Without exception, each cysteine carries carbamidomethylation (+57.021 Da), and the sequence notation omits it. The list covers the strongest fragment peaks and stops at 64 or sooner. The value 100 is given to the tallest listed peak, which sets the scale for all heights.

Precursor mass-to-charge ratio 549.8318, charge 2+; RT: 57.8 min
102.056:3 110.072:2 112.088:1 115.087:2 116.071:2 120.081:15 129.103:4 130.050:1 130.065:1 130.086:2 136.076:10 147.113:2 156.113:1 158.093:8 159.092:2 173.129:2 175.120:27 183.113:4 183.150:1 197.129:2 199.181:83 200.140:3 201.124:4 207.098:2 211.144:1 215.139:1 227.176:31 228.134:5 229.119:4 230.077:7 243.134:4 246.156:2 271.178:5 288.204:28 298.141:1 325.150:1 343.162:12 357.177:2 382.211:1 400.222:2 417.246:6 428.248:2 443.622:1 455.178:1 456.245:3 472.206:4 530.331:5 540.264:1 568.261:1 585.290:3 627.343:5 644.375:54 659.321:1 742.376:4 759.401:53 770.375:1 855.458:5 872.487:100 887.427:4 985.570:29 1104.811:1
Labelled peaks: 175.120 y1 +R, 288.204 y2 +L, 417.246 y3 +E, 530.331 y4 +L, 644.375 y5 +N, 759.401 y6 +D, 872.487 y7 +L, 985.570 y8 +L, 227.176 b2 +IL, 158.093 y1-NH3, 271.178 y2-NH3, 400.222 y3-NH3, 627.343 y5-NH3, 742.376 y6-NH3, 855.458 y7-NH3, 199.181 a2, 200.140 int NL-CO, 201.124 int LD-CO, 215.139 int LE-CO, 228.134 int NL, 229.119 int LD, 230.077 int DN, 243.134 int LE, 343.162 int LDN, 357.177 int NLE, 456.245 int LLDN, 472.206 int DNLE, 102.056 Imm-E, 112.088 Imm-R-NH3
Suggested sequence: ILLDNLELR [very high, 99%]
Modified residues: none
Monoisotopic mass: 1097.6445 Da
Error: +4.2 ppm
Matched intensity: 86%
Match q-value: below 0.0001
Precursor neutral mass: 1097.649 Da
Residues the ladder does not order: none

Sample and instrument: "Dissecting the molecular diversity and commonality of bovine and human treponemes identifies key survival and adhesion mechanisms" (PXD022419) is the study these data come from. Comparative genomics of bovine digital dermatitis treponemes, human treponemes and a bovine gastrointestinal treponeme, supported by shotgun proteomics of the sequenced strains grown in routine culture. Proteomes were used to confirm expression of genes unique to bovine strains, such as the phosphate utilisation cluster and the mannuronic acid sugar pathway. Sample conditions: material: cell pellet. Cleavage enzyme: trypsin. The mass spectrometer was Q Exactive.